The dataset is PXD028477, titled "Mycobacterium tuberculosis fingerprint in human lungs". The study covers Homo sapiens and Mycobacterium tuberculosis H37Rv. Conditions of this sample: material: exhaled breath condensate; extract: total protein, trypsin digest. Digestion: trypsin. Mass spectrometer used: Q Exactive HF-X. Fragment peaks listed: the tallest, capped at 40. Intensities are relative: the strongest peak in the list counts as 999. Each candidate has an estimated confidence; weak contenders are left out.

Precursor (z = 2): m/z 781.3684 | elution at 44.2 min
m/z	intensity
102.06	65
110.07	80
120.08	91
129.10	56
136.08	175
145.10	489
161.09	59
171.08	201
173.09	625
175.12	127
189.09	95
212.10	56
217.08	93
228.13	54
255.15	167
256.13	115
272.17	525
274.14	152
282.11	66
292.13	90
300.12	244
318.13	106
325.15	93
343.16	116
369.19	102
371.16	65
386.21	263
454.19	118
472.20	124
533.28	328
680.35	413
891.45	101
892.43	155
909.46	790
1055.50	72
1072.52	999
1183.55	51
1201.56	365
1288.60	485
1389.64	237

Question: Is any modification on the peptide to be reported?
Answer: No, none.

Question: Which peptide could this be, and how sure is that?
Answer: TATSEYQTFFNPR
Confidence in the match: very strong, 99%

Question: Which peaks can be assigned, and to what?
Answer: 102.06 [imm(E)] | 120.08 [imm(F)] | 136.08 [imm(Y)] | 145.10 [a2+] | 161.09 [internal-TS-CO] | 171.08 [internal-TS-H2O] | 173.09 [b2+] | 175.12 [y1+] | 189.09 [internal-TS] | 212.10 [internal-NP] | 217.08 [internal-SE] | 255.15 [y2-NH3+] | 256.13 [b3-H2O+] | 272.17 [y2+] | 274.14 [b3+] | 292.13 [internal-YQ] | 300.12 [internal-TSE-H2O] | 318.13 [internal-TSE] | 343.16 [b4-H2O+] | 369.19 [y3-NH3+] | 386.21 [y3+] | 472.20 [b5-H2O+] | 533.28 [y4+] | 680.35 [y5+] | 891.45 [y7-H2O+] | 892.43 [y7-NH3+] | 909.46 [y7+] | 1055.50 [y8-NH3+] | 1072.52 [y8+] | 1183.55 [y9-H2O+] | 1201.56 [y9+] | 1288.60 [y10+] | 1389.64 [y11+]

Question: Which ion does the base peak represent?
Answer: What appears at m/z 1072.52 is y8+, namely the last 8 residues (YQTFFNPR), charge 1+.

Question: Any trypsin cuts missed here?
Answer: None present.

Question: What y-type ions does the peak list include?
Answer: y1, y2, y3, y4, y5, y7, y8, y9, y10 and y11.

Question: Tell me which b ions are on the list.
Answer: b2 and b3.